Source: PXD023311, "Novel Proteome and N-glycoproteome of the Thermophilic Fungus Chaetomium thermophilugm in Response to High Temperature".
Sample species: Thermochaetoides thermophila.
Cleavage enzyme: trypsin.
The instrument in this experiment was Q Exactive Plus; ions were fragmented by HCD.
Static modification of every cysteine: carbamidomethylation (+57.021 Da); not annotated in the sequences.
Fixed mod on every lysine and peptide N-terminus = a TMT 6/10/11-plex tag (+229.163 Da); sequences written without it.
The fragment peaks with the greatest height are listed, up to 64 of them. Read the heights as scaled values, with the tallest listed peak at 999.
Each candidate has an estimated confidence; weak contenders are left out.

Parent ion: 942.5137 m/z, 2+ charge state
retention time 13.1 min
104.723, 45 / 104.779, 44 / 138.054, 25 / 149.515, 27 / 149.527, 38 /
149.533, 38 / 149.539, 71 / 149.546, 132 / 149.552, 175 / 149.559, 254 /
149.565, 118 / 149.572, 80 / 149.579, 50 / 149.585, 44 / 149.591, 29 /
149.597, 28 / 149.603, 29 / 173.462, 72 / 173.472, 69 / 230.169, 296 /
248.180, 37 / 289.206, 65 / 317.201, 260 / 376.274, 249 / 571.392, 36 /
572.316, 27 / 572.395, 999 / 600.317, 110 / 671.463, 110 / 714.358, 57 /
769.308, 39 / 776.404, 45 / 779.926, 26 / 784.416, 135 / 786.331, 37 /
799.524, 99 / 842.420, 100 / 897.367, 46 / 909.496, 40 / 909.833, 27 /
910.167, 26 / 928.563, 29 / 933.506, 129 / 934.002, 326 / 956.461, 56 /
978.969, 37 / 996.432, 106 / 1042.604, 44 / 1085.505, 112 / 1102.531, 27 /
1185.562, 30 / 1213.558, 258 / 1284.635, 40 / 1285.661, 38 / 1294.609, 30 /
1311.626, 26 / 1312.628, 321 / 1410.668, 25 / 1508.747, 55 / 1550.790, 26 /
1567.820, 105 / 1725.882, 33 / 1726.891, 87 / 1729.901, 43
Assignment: SPGENQNEQVPVK 0.99
Error: -1.4 ppm
Share of listed intensity explained: 65%
Bond coverage: 9 of 12
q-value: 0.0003
Organism: Chaetomium thermophilum
Stretches of unproven order: P2-E4, P11-V12
Labelled peaks:
104.723, 45 unassigned / 104.779, 44 unassigned / 138.054, 25 unassigned / 149.515, 27 unassigned / 149.527, 38 unassigned /
149.533, 38 unassigned / 149.539, 71 unassigned / 149.546, 132 unassigned / 149.552, 175 unassigned / 149.559, 254 unassigned /
149.565, 118 unassigned / 149.572, 80 unassigned / 149.579, 50 unassigned / 149.585, 44 unassigned / 149.591, 29 unassigned /
149.597, 28 unassigned / 149.603, 29 unassigned / 173.462, 72 unassigned / 173.472, 69 unassigned / 230.169, 296 whole tag /
248.180, 37 unassigned / 289.206, 65 a1 / 317.201, 260 b1 / 376.274, 249 y1 / 571.392, 36 unassigned /
572.316, 27 unassigned / 572.395, 999 y3 / 600.317, 110 b4 / 671.463, 110 y4 / 714.358, 57 b5 /
769.308, 39 unassigned / 776.404, 45 unassigned / 779.926, 26 unassigned / 784.416, 135 y12^2 / 786.331, 37 unassigned /
799.524, 99 y5 / 842.420, 100 b6 / 897.367, 46 unassigned / 909.496, 40 unassigned / 909.833, 27 unassigned /
910.167, 26 unassigned / 928.563, 29 y6 / 933.506, 129 precursor-H2O^2 / 934.002, 326 precursor-NH3^2 / 956.461, 56 b7 /
978.969, 37 unassigned / 996.432, 106 unassigned / 1042.604, 44 y7 / 1085.505, 112 b8 / 1102.531, 27 unassigned /
1185.562, 30 a9 / 1213.558, 258 b9 / 1284.635, 40 a10 / 1285.661, 38 unassigned / 1294.609, 30 b10-H2O /
1311.626, 26 unassigned / 1312.628, 321 b10 / 1410.668, 25 unassigned / 1508.747, 55 b12 / 1550.790, 26 y12-NH3 /
1567.820, 105 y12 / 1725.882, 33 unassigned / 1726.891, 87 unassigned / 1729.901, 43 unassigned